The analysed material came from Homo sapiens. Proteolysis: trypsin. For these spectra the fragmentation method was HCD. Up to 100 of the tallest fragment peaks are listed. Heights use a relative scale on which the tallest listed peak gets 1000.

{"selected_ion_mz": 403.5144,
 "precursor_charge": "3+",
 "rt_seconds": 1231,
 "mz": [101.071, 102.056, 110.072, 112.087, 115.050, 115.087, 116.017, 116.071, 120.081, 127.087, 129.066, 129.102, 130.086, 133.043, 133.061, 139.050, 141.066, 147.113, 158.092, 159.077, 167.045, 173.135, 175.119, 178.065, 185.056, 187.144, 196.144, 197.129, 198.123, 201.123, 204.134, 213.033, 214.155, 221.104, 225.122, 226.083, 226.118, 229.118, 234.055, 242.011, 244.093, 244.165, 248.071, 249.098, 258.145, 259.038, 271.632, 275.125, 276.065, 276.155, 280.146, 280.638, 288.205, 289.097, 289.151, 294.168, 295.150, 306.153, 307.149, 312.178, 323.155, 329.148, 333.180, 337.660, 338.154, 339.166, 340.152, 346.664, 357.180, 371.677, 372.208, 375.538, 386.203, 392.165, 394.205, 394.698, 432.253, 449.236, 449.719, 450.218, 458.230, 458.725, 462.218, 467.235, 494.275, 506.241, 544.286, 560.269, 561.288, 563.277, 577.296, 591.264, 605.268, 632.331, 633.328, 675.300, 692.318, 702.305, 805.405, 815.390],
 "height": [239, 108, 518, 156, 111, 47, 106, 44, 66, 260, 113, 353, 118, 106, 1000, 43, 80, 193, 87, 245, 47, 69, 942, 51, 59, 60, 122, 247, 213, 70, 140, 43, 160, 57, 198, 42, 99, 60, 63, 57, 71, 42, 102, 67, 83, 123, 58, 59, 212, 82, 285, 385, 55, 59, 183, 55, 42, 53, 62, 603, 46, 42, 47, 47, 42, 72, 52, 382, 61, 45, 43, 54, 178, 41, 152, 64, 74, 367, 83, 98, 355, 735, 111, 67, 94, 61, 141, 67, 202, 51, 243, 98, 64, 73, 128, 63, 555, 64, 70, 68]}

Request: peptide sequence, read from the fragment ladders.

Precursor at m/z 403.5144 and 3+, hence neutral mass 1207.521 Da.

y ladder as read from the C-terminus, with water plus a proton (19.018) as the base:
y1 175.119: +156.101 = R
y2 312.178: +137.059 = H
y3 449.236: +137.058 = H
y4 577.296: +128.060 = Q
y5 692.318: +115.022 = D
y6 805.405: +113.087 = L/I
MH+ minus the last y ion: 403.12 = residues not identified by this step

From these steps alone: [403.12]LDQHHR. L stands for leucine or isoleucine, which have the same mass.

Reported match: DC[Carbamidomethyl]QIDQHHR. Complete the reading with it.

The gap of 403.12 is DC[Carbamidomethyl]Q, calculated 403.116.
The whole peptide comes to 1207.515 Da, against 1207.521 measured.

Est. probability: 99%
What each peak is:
immonium Q 101.071
immonium H 110.072
immonium R-NH3 112.087
immonium C(cam) 133.043
y1-NH3 158.092
y1 175.119
internal ID-CO 201.123
y3++ 225.122
internal ID 229.118
internal DQ 244.093
a2 248.071
internal HH 275.125
b2 276.065
y4-NH3++ 280.638
internal C[Carbamidomethyl]Q 289.097
y4++ 289.151
y2-H2O 294.168
y2-NH3 295.150
y2 312.178
y5-H2O++ 337.660
y5-NH3++ 338.154
y5++ 346.664
y6-H2O++ 394.205
y6-NH3++ 394.698
y3 449.236
y7-H2O++ 458.230
y7-NH3++ 458.725
y7++ 467.235
y4-NH3 560.269
y4 577.296
y5-NH3 675.300
y5 692.318
y6 805.405